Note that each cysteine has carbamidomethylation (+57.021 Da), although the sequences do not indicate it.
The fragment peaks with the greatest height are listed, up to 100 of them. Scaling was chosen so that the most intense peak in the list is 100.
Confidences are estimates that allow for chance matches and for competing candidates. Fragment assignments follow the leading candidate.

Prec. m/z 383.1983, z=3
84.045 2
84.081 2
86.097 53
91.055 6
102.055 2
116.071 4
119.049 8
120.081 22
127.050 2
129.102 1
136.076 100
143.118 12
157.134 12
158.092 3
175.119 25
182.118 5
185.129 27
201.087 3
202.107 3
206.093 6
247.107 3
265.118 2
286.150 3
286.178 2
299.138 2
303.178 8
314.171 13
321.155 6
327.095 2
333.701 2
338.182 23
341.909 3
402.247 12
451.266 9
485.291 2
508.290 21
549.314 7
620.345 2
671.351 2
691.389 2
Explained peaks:
ion	m/z
y1	175.119
y2	338.182
y3	451.266
y4	508.290
y5	671.351
b2	185.129
b3	314.171
y1-NH3	158.092
y2-NH3	321.155
a2	157.134
a3	286.178
AE internal	201.087
Imm-E-H2O	84.045
Imm-L/I	86.097
Imm-E	102.055
Imm-Y	136.076
Possible identities:
* LAEYYGLYR (confidence 99%)
Modified residues: none | Formula: C55H78N12O15 | Theoretical neutral mass: 1146.5710 Da | Intensity explained: 72% | Cleavages seen: 7 of 8 | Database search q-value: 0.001 | Neutral mass: 1146.573 Da

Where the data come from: Taxon: Homo sapiens. Conditions of this sample: strain: HEK293T; material: cells; treatment: paclitaxel (mitotic arrest); time: mitosis; medium: DMEM with 10% fetal bovine serum; extract: anti-FLAG immunoprecipitation, in-gel digest. Cleavage enzyme: trypsin. Fragmentation: HCD; instrument: Q Exactive HF.